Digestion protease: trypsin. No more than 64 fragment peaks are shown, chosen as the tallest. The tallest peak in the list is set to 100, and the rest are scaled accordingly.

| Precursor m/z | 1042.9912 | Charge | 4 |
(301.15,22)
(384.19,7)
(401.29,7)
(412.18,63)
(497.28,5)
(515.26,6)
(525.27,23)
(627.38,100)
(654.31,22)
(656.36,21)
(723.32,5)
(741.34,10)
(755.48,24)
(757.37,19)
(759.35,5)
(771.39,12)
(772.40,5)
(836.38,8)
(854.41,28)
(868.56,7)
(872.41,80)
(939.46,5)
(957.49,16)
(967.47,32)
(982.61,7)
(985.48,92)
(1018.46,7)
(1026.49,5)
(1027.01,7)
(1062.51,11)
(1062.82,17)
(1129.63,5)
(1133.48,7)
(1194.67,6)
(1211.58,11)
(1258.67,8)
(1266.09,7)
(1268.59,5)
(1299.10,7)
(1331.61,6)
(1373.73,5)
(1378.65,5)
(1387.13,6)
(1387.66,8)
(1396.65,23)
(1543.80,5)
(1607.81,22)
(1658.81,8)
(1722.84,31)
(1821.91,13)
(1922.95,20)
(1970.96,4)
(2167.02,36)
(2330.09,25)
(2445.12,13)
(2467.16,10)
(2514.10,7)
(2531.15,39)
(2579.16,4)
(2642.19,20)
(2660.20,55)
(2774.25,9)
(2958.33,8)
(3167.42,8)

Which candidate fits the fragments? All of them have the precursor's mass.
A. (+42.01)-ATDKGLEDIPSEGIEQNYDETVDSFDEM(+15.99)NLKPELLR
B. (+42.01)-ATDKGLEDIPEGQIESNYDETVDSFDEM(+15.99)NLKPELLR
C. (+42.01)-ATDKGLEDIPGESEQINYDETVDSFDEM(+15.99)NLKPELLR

Answer: B, (+42.01)-ATDKGLEDIPEGQIESNYDETVDSFDEM(+15.99)NLKPELLR.

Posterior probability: 99%
Assignments: 301.15 is internal DKG, 401.29 is y3, 412.18 is internal PEGQ, 525.27 is internal PEGQI, 627.38 is y5, 654.31 is internal PEGQIE, 755.48 is y6, 757.37 is b7, 868.56 is y7, 872.41 is b8, 957.49 is a9, 967.47 is b9-H2O, 982.61 is y8, 985.48 is b9, 1026.49 is y17 2+, 1129.63 is y9, 1211.58 is b11, 1258.67 is y10, 1266.09 is y21 2+, 1268.59 is b12, 1373.73 is y11, 1378.65 is b13-H2O, 1387.13 is y23 2+, 1396.65 is b13, 1543.80 is y13-CH4SO, 1607.81 is y13, 1722.84 is y14, 1821.91 is y15, 1922.95 is y16, 2167.02 is y18, 2330.09 is y19, 2467.16 is y21-CH4SO, 2514.10 is y21-NH3, 2531.15 is y21, 2642.19 is y22-H2O, 2660.20 is y22, 2958.33 is y25, 3167.42 is y27-NH3